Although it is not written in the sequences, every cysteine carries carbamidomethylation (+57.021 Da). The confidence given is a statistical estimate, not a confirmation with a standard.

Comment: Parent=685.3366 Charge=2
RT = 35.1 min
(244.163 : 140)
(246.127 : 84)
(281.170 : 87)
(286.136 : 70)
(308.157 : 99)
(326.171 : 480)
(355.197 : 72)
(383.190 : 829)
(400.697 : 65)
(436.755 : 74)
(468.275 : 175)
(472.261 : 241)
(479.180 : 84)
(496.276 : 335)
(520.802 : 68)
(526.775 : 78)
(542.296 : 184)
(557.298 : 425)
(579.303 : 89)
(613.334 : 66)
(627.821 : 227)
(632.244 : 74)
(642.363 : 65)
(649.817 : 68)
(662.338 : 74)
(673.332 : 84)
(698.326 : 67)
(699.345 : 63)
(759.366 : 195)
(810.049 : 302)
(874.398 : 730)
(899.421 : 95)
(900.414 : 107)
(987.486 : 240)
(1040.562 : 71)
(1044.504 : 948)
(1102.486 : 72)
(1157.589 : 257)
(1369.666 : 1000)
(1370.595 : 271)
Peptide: DPLGIDSEAPMPK
Est. probability: 50%
Runners-up: DPLGIDGETPMPK (45%)
The evidence is split between these peptides.
Matched peaks (best match):
| m/z | ion |
|---|---|
| 244.163 | y2+ |
| 472.261 | y4+ |
| 759.366 | y7+ |
| 874.398 | y8+ |
| 987.486 | y9+ |
| 1044.504 | y10+ |
| 1157.589 | y11+ |
| 579.303 | y11++ |
| 627.821 | y12++ |
| 326.171 | b3+ |
| 383.190 | b4+ |
| 496.276 | b5+ |
| 698.326 | b7+ |
| 308.157 | b3-H2O+ |
| 355.197 | a4+ |
| 1369.666 | prec+ |

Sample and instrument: Sample from Caulobacter vibrioides NA1000. Experimental condition: strain: NA1000; material: whole cells. enzyme=trypsin. MS instrument: timsTOF Pro.